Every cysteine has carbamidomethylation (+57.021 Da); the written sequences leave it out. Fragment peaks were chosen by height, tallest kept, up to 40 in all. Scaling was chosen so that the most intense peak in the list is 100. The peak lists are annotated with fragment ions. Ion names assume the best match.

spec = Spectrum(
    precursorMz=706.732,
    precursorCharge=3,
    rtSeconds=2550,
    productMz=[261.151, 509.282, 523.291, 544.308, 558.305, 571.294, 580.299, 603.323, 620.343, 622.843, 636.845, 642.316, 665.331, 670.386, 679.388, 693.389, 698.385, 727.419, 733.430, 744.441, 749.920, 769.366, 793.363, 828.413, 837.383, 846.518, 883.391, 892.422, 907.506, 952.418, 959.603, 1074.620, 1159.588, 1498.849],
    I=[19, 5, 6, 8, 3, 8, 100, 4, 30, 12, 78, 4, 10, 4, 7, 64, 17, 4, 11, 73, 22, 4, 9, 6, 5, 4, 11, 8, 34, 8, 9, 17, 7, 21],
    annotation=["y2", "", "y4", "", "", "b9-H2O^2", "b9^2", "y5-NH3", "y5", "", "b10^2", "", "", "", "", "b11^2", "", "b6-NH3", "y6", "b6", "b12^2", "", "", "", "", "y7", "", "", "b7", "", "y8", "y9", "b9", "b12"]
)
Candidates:
#1 RLFVLDYHDLLLPYVNK: secure
Molecular formula: C102H156N24O25
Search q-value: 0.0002
Residues whose order the peaks leave open: R1-D6, Y14-V15, N16-K17

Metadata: The biological material was derived from Arabidopsis thaliana. Recorded for this sample: strain: Col-0; time: 2.5 weeks growth; medium: soil, 16 hour photoperiod. The peptides result from digestion with trypsin. For these measurements the instrument was Q Exactive.